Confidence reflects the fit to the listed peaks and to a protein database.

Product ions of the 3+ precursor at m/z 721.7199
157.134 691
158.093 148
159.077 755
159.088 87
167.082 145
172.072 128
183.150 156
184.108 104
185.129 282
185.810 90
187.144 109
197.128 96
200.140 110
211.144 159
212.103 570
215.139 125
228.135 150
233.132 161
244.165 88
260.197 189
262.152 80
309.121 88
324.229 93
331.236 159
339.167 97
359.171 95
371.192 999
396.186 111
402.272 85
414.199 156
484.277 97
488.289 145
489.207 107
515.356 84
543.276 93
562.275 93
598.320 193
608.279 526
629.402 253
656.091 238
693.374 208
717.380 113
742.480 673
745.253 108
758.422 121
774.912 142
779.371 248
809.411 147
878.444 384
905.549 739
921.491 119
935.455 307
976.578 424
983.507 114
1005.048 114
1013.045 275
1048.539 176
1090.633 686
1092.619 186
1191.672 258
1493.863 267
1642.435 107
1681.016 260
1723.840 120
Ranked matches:
1. AIE[+57.0215]INPNYTNAYLNLAALK - 0.75
2. [+57.0215]-AIEINPNYTNAYLNLAALK - 0.10
The fragments leave the site open.
Neutral mass: 2162.138 Da
Assignments, assuming the first:
371.192: b3
905.549: y8
157.134: a2
1090.633: y10
742.480: y7
212.103: int(NP)
976.578: y9
185.129: b2
1191.672: y11
629.402: y6
598.320: b5
260.197: y2
331.236: y3
414.199: int(E[+57.0215]IN)
228.135: int(IN)
809.411: b7
774.912: y14-NH3^2
396.186: int(E[+57.0215]IN-H2O)
200.140: int(IN-CO)
489.207: int(NPNY)
184.108: int(NP-CO)
484.277: b4
402.272: y4
515.356: y5

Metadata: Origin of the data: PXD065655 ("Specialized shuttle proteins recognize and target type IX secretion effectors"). organism=Flavobacterium johnsoniae. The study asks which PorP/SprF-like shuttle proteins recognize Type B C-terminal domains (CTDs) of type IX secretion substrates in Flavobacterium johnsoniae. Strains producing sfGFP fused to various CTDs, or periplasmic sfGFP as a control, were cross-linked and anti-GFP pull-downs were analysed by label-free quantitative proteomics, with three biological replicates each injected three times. Peptides were produced with trypsin as the protease. Data acquired on Q Exactive Plus. Peaks come from MaxQuant's processed lists, in which most multiply charged fragments are given as 1+.